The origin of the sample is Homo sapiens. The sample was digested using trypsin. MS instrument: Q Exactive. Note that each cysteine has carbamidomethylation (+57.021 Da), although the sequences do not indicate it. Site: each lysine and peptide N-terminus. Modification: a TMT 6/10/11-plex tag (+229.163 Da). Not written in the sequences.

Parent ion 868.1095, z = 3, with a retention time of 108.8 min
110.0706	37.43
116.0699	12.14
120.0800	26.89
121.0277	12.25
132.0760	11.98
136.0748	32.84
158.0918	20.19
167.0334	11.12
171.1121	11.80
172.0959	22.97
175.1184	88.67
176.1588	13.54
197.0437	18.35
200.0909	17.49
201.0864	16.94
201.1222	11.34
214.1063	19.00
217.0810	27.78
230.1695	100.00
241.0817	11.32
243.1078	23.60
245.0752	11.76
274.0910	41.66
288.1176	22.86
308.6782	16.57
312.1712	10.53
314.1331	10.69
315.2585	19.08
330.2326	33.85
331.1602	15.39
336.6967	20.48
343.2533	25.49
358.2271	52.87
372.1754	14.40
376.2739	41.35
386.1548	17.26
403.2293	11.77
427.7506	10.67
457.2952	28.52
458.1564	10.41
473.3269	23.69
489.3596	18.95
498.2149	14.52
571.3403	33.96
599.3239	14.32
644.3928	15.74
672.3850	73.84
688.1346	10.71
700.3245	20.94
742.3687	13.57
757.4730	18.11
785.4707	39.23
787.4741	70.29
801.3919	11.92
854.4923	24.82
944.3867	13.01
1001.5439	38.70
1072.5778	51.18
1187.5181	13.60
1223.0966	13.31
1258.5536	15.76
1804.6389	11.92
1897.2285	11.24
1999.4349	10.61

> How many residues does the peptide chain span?
21 residues.

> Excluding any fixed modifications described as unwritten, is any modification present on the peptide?
No.

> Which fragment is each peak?
175.1184 y1 | 403.2293 y3 | 308.6782 y5^2+ | 801.3919 y14^2+ | 358.2271 b1 | 457.2952 b2 | 571.3403 b3 | 672.3850 b4 | 785.4707 b5 | 1001.5439 b7 | 1072.5778 b8 | 158.0918 y1-17 | 599.3239 y5-17 | 700.3245 y12-18^2+ | 854.4923 b6-18 | 330.2326 a1 | 644.3928 a4 | 757.4730 a5 | 288.1176 int. SEA | 230.1695 cleaved tag

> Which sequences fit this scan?
QVNTISEAIVAEEDEEGRLDR (near certain)

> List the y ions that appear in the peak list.
y1, y3, y5 and y14.

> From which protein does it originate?
Zinc finger protein 830 (ZNF830, Q96NB3), residues 283 to 303.

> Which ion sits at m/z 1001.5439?
At m/z 1001.5439 the ion is b7, which denotes the first 7 residues (QVNTISE), charge 1+.

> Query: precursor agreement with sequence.
Calculated m/z 868.1101 implies an error of -0.7 ppm.